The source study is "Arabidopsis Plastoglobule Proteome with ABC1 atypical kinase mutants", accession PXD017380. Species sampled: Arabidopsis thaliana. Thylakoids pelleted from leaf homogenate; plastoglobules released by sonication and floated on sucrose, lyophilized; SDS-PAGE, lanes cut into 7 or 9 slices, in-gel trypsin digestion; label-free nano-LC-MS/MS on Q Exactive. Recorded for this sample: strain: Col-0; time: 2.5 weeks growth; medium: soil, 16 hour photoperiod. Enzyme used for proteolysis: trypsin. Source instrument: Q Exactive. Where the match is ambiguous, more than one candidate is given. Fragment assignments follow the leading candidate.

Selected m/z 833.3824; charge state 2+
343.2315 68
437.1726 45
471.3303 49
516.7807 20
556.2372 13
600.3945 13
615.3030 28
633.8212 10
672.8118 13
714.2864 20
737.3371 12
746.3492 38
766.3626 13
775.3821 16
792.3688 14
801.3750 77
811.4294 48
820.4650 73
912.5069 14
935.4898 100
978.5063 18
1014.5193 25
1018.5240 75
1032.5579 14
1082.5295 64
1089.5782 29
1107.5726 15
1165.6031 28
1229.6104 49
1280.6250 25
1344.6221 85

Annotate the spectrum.
| m/z | ion |
|---|---|
| 343.2315 | y3 |
| 437.1726 | b4 |
| 471.3303 | y4 |
| 615.3030 | y10(2+) |
| 672.8118 | y11(2+) |
| 737.3371 | y12-H2O(2+) |
| 746.3492 | y12(2+) |
| 820.4650 | y7 |
| 935.4898 | y8 |
| 1018.5240 | y9-CH4SO |
| 1082.5295 | y9 |
| 1165.6031 | y10-CH4SO |
| 1229.6104 | y10 |
| 1280.6250 | y11-CH4SO |
| 1344.6221 | y11 |

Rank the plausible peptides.
SSFDFM(ox)DGYEKPVK
Certainty: 99%

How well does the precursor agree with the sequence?
That is an error of +6.6 ppm, since the calculated m/z is 833.3769.

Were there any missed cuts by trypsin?
No site was missed.